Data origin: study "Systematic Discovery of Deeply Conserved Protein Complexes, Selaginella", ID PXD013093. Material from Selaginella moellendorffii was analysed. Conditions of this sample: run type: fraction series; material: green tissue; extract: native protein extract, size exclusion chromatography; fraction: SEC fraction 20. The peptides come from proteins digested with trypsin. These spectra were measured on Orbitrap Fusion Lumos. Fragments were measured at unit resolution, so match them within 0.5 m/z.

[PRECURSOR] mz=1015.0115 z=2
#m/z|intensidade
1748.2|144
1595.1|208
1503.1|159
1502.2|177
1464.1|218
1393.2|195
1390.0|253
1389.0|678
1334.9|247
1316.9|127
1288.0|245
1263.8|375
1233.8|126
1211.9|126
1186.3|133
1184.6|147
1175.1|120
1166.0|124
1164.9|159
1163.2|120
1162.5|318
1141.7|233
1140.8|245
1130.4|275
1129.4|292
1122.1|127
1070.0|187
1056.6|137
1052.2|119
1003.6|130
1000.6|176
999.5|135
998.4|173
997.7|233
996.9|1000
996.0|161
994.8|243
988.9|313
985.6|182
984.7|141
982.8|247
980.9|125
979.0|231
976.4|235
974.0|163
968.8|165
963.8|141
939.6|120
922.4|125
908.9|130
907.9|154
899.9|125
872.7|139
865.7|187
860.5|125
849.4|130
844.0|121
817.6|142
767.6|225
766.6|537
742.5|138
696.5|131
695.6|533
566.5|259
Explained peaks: 566.5: y4 | 695.6: y5 +E | 766.6: y6 +A | 865.7: y7 +V | 1140.8: y9 +QF | 1389.0: y11 +TM[Oxidation] | 742.5: b7 | 1164.9: b10 +M[Oxidation]QF | 1263.8: b11 +V | 1334.9: b12 +A | 1464.1: b13 +E | 1595.1: b14 +M | 1000.6: b9-NH3 | 1316.9: b12-H2O | 872.7: y14 2+ or b8-NH3 | 696.5: y5 M+1 | 767.6: y6 M+1 | 1166.0: b10 M+1 | 1390.0: y11 M+1
Assignment: DVAELITM[Oxidation]QFVAEMFLR, very high
Monoisotopic mass: 2028.0060 Da | Precursor mass error: +1.2 ppm | Intensity explained: 37% | Backbone bonds with an ion: 8 of 16 | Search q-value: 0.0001 | Measured neutral mass: 2028.008 Da | Order not shown by the fragments: D1-I6, Q9-F10, F15-R17